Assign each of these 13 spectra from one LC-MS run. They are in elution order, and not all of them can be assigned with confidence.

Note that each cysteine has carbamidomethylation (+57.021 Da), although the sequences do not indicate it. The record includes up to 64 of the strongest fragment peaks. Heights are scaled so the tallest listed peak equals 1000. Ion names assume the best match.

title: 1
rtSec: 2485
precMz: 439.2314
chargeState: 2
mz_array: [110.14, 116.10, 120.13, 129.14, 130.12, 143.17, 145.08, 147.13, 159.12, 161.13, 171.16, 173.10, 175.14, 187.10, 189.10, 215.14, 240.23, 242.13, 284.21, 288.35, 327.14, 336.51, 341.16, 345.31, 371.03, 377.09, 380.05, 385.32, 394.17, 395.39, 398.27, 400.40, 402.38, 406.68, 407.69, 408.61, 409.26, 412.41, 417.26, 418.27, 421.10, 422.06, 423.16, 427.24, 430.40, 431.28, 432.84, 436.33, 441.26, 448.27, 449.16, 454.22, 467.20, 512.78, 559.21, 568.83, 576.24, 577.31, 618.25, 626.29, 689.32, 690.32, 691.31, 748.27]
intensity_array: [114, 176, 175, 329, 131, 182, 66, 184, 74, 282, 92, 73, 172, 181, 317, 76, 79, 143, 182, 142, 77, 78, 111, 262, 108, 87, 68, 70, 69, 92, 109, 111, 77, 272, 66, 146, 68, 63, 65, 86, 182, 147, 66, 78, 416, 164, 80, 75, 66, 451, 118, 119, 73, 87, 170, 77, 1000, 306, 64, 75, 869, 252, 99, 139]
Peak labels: 175.14 y1 +R | 288.35 y2 +I | 448.27 y3 +C | 576.24 y4 +Q | 689.32 y5 +L | 345.31 y5 2+ | 189.10 b2 +ST | 171.16 b2-H2O | 284.21 b3-H2O | 161.13 a2 | 430.40 p-H2O 2+ | 449.16 y3 isotope | 577.31 y4 isotope | 690.32 y5 isotope
Possible peptides: {"STLQCIR": "probable, 95%"}
Mods: only the fixed ones
Elemental formula: C35H64N12O12S
Mass error: -0.6 ppm
Share of listed intensity explained: 47%
Bonds covered: 5 of 6
Protein's organism: Mus musculus

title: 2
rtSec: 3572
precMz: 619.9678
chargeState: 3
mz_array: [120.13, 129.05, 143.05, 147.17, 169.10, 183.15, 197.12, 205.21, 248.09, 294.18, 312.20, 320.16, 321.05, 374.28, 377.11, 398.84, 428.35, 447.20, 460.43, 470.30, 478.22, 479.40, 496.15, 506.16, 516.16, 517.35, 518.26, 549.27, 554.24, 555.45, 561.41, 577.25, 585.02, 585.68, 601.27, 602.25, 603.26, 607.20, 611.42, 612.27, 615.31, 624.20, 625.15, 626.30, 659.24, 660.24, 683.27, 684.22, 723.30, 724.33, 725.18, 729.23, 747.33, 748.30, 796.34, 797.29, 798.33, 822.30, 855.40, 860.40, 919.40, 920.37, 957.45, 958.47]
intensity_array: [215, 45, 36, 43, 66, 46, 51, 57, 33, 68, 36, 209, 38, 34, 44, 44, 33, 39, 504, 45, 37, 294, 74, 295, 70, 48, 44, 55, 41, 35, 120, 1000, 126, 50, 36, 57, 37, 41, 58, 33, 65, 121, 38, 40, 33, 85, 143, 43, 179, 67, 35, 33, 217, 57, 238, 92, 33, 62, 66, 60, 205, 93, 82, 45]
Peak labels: no assignments
Possible peptides: unassigned

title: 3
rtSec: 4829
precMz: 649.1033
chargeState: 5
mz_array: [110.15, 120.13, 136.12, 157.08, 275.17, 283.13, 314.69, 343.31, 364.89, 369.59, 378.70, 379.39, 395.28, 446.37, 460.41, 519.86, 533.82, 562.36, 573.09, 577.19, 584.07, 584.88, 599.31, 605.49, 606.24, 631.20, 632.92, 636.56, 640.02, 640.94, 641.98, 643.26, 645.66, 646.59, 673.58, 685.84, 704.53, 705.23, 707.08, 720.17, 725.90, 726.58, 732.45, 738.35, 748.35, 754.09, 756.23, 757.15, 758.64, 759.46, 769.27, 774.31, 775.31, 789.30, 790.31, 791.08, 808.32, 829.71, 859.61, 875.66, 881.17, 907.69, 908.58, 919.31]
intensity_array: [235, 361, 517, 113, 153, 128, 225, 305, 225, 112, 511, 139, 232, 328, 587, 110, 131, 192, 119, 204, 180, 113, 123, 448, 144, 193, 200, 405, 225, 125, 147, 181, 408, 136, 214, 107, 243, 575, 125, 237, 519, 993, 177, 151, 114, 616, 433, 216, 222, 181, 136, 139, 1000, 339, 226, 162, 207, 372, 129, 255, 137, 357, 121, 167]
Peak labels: 789.30 y6 | 907.69 y14 2+ | 605.49 y14 3+ | 673.58 y16 3+ +GF | 775.31 y19 3+ +FGT | 829.71 y20 3+ +Y | 275.17 b2 +HH | 314.69 b5 2+ +HTD | 343.31 b6 2+ +G | 756.23 b7 +A | 378.70 b7 2+ | 919.31 b8 +Y | 460.41 b8 2+ | 533.82 b9 2+ +F | 562.36 b10 2+ +G | 738.35 b7-H2O | 645.66 p-H2O 5+ | 110.15 imm(H) | 120.13 imm(F) | 136.12 imm(Y) | 757.15 b7 isotope
Possible peptides: {"HHHTDGAYFGTGFPHM[Oxidation]LFM[Oxidation]VHPEYRPK": "confident, 99%"}
Mods: oxidation on M16 and oxidation on M19
Elemental formula: C149H205N41O38S2
Mass error: -0.3 ppm
Share of listed intensity explained: 44%
Bonds covered: 10 of 26

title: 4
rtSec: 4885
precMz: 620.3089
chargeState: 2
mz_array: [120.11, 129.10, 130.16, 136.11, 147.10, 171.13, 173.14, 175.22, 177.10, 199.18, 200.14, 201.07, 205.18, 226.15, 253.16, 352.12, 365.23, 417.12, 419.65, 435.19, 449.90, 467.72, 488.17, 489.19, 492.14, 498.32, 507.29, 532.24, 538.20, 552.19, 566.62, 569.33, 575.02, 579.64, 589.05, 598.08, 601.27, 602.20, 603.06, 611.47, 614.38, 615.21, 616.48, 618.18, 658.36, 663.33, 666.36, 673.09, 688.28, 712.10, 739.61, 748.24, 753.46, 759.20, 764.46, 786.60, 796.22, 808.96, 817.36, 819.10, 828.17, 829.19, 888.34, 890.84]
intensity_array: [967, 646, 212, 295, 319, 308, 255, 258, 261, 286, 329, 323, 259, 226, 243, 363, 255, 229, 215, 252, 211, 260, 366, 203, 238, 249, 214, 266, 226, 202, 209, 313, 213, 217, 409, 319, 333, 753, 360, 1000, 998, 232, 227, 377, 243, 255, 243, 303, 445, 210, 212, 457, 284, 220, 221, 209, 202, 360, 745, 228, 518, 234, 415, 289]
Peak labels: 417.12 y3 +NQR | 488.17 y4 +A | 601.27 y5 +I | 688.28 y6 +S | 817.36 y7 +E | 888.34 y8 +A | 352.12 b3 +FGF | 552.19 b5 +AE | 177.10 a2 | 611.47 p-H2O 2+
Possible peptides: {"FGFAESIANQR": "confident, 98%"}
Mods: none
Elemental formula: C55H82N16O17
Mass error: -0.9 ppm
Share of listed intensity explained: 21%
Bonds covered: 6 of 10
Protein's organism: Mus musculus

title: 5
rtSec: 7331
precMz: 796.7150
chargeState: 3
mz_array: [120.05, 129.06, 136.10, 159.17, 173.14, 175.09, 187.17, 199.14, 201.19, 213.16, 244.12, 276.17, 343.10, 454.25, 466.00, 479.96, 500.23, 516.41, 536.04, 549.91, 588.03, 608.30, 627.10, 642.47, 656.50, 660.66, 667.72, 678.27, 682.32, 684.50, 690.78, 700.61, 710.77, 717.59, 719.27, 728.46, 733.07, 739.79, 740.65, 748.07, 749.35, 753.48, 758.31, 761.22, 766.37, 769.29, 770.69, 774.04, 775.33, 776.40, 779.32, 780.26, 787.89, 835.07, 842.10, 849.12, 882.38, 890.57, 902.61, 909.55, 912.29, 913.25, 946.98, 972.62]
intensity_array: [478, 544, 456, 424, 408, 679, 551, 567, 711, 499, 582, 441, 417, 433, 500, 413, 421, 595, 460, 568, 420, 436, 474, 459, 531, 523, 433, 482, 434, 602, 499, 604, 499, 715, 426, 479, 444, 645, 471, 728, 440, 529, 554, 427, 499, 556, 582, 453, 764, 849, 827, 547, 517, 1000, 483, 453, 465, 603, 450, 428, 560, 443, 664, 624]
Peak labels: no assignments
Possible peptides: none found

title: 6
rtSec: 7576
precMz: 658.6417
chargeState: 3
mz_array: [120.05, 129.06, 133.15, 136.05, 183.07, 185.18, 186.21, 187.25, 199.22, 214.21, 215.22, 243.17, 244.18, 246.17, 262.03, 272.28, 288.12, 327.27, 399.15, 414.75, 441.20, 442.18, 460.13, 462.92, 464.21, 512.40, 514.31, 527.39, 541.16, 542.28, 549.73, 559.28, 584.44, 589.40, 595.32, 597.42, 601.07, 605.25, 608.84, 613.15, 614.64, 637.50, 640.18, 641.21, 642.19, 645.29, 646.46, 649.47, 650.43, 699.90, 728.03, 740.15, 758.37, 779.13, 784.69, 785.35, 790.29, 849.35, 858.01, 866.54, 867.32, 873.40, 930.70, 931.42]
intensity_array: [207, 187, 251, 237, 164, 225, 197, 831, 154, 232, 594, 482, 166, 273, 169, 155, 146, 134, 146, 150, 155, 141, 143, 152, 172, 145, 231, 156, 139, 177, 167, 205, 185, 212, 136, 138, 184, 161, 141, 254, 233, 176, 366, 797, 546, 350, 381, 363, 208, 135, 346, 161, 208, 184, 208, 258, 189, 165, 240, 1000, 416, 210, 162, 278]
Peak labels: no assignments
Possible peptides: no reliable match

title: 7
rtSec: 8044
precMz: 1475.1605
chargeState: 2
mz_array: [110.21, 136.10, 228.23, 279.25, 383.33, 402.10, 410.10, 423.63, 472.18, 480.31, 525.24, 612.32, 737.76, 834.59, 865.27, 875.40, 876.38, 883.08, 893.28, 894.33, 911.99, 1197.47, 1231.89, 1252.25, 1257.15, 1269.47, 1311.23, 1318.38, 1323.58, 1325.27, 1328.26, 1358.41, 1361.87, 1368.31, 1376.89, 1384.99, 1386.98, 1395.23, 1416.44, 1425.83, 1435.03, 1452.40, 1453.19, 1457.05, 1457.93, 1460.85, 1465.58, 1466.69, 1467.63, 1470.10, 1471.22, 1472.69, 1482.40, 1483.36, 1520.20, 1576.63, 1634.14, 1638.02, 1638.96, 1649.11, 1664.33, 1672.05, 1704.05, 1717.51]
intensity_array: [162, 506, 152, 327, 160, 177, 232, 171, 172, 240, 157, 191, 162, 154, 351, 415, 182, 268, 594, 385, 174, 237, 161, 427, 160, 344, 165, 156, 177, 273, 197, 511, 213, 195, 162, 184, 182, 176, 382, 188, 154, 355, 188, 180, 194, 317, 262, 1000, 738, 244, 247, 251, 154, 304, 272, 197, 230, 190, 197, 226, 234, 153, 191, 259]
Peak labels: no assignments
Possible peptides: no reliable match

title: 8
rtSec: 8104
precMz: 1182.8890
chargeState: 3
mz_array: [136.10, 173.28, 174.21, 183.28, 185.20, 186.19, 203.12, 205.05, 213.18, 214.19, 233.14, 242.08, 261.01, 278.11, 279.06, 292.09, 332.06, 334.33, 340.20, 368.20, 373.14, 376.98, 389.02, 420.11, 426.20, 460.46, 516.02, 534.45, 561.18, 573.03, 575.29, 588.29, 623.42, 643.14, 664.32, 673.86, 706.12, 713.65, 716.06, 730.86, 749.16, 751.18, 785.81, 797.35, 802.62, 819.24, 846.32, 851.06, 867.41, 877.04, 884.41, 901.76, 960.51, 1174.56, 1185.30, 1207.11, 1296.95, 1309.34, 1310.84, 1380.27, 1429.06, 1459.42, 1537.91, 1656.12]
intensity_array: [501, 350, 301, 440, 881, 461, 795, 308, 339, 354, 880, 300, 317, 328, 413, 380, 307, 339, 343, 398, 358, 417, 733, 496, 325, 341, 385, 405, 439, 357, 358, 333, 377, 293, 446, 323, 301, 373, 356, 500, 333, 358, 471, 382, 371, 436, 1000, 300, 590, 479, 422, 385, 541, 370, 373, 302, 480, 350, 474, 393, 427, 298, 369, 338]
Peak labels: no assignments
Possible peptides: no confident match

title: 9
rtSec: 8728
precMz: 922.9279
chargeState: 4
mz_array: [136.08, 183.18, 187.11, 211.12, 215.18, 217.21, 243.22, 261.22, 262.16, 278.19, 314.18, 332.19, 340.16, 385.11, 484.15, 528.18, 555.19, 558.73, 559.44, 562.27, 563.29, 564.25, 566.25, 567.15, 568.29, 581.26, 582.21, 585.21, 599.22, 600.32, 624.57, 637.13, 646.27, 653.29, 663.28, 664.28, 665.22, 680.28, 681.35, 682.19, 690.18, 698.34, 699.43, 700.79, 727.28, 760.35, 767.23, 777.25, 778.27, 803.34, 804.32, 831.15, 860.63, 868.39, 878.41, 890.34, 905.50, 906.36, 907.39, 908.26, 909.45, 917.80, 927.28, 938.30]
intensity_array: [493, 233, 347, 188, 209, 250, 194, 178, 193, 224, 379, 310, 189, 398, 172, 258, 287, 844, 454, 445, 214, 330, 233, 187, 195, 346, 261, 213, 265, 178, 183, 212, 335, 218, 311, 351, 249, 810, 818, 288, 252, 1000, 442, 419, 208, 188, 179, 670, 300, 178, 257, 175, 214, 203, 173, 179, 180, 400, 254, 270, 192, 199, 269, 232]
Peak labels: 261.22 y2 +NK | 562.27 y5 +GDE | 690.18 y6 +Q | 777.25 y7 +S | 906.36 y8 +E | 558.73 y10 2+ +PL | 215.18 b2 +TI | 528.18 b5 +ANQ | 599.22 b6 +A | 698.34 b7 +V | 917.80 b17 2+ | 760.35 y7-NH3 | 581.26 b6-H2O | 187.11 a2 | 681.35 b7-NH3 or b13 2+ | 136.08 imm(Y) | 563.29 y5 isotope | 699.43 b7 isotope | 778.27 y7 isotope | 907.39 y8 isotope
Possible peptides: {"TIANQAVPFSACTMLLDSEVYNM[Oxidation]PLESQGDENK": "possible, 55%", "TIANQAVPFSACTM[Oxidation]LLDSEVYNMPLESQGDENK": "unlikely, 35%"}
The fragments leave the site open.
Protein's organism: Mus musculus

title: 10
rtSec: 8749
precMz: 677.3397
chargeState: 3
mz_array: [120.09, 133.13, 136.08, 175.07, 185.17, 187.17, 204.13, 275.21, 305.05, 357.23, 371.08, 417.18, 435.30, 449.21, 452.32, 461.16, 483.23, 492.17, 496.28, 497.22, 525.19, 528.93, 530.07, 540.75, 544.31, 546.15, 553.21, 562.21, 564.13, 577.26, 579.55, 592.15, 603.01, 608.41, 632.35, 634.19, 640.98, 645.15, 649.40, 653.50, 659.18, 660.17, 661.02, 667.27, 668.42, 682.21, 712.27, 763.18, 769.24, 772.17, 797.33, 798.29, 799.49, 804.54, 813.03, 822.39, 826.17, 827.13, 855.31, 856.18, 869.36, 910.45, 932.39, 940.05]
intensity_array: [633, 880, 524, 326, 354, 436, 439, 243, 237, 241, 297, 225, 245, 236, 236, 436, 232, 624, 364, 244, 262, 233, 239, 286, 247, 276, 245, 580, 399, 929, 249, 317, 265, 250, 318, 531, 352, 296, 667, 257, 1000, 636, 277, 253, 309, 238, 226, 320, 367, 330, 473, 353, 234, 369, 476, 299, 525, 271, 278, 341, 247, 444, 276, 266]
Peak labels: no assignments
Possible peptides: no confident match

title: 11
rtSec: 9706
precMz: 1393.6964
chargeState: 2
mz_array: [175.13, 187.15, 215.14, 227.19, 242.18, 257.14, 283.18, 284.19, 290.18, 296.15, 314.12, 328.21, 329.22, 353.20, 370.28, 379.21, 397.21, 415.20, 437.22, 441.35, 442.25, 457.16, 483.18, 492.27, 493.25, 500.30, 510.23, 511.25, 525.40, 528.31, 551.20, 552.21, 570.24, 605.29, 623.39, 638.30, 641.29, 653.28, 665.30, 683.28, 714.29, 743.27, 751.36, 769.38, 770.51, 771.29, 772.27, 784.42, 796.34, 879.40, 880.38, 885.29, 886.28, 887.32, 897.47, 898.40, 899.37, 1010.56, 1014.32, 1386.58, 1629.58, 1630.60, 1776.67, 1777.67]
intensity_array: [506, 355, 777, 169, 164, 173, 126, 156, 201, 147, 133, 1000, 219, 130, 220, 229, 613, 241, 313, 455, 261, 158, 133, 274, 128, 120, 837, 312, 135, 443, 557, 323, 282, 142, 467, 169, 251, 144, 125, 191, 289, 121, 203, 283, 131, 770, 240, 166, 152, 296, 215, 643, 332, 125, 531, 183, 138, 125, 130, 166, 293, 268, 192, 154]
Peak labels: 175.13 y1 +R | 290.18 y2 +D | 437.22 y3 +F | 551.20 y4 +N | 714.29 y5 +Y | 771.29 y6 +G | 885.29 y7 +N | 1014.32 y8 +E | 1386.58 y11 +MIQ | 1629.58 y13 +NE | 1776.67 y14 +F | 215.14 b2 +TL | 328.21 b3 +I | 441.35 b4 +L | 528.31 b5 +S | 641.29 b6 +L | 769.38 b7 +Q | 897.47 b8 +Q | 1010.56 b9 +L | 510.23 b5-H2O | 623.39 b6-H2O | 751.36 b7-H2O | 879.40 b8-H2O | 187.15 a2 | 500.30 a5 | 511.25 b5-H2O isotope | 770.51 b7 isotope | 772.27 y6 isotope | 880.38 b8-H2O isotope | 886.28 y7 isotope | 898.40 b8 isotope | 1630.60 y13 isotope | 1777.67 y14 isotope
Possible peptides: {"TLILSLQQLFNEMIQENGYNFDR": "confident, 99%"}
Mods: none
Elemental formula: C124H192N32O39S
Mass error: +1.3 ppm
Share of listed intensity explained: 67%
Bonds covered: 18 of 22
Protein's organism: Mus musculus

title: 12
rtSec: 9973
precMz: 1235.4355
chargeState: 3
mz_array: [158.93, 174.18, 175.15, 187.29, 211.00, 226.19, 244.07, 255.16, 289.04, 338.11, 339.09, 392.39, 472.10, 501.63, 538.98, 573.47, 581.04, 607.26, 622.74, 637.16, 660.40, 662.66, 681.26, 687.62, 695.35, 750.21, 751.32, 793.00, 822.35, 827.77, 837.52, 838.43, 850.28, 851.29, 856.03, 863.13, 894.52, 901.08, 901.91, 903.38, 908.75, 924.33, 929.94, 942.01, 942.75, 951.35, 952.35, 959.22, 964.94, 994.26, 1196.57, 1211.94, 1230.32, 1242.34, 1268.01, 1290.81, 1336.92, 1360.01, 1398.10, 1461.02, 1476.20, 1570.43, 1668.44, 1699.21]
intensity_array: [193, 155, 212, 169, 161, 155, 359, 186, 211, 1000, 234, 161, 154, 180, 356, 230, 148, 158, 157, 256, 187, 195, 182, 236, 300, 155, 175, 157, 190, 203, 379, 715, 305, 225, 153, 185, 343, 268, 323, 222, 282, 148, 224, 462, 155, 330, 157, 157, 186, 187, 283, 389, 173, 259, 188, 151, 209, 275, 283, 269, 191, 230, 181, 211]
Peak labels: no assignments
Possible peptides: not identified

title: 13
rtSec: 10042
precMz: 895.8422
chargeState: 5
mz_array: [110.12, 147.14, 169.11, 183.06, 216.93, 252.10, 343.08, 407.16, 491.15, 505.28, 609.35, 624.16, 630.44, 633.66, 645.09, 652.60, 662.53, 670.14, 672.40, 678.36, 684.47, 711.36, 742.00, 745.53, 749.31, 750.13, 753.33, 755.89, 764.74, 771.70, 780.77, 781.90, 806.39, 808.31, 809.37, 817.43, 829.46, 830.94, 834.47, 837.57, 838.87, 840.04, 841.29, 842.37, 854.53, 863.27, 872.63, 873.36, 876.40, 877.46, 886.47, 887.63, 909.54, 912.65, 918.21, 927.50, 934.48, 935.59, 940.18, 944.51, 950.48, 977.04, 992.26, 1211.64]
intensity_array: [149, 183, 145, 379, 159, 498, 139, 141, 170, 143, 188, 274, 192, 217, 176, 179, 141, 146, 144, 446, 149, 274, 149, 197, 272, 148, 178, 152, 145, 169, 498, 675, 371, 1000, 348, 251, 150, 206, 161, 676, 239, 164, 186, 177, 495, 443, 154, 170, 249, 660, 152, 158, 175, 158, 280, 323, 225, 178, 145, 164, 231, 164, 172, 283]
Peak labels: no assignments
Possible peptides: none found

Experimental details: The sample material stems from Mus musculus. Protease used: trypsin. Fragmentation type: HCD. Expect fragment mass errors of up to 0.5 m/z.